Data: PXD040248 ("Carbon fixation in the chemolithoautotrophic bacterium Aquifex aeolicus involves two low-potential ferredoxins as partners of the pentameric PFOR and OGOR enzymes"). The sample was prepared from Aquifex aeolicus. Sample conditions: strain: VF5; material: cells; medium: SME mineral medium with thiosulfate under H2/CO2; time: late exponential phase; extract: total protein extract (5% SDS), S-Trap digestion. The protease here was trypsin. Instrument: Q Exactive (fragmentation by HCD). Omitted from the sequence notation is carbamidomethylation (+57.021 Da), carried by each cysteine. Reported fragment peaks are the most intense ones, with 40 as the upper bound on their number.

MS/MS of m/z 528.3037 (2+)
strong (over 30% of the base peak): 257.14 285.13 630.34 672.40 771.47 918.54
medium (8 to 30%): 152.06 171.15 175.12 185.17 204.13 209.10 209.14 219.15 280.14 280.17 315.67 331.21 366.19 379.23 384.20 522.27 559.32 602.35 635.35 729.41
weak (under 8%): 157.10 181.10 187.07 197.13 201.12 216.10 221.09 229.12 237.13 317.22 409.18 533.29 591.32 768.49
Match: HFVIVEGVR
Probability correct: 99%
Chemical formula: C49H78N14O12
Backbone bonds with an ion: 6 of 8
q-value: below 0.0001
Source protein: Large ribosomal subunit protein uL24 (rplX, O67569)
Location: 47-55
Observed mass: 1054.593 Da
Peak identities: 157.10 internal GV | 175.12 y1 | 187.07 internal EG | 201.12 internal VE-CO | 229.12 internal VE | 257.14 a2 | 280.17 y5(2+) | 285.13 b2 | 331.21 y3 | 366.19 b3-H2O | 384.20 b3 | 559.32 y5 | 672.40 y6 | 771.47 y7 | 918.54 y8
Looks chimeric with: AHAELINTEGEVIGK [z=3] - 204.13 y2 | 209.10 b2 | 280.14 b3 | 317.22 y3 | 409.18 b4 | 522.27 b5 | 602.35 y6 | 635.35 b6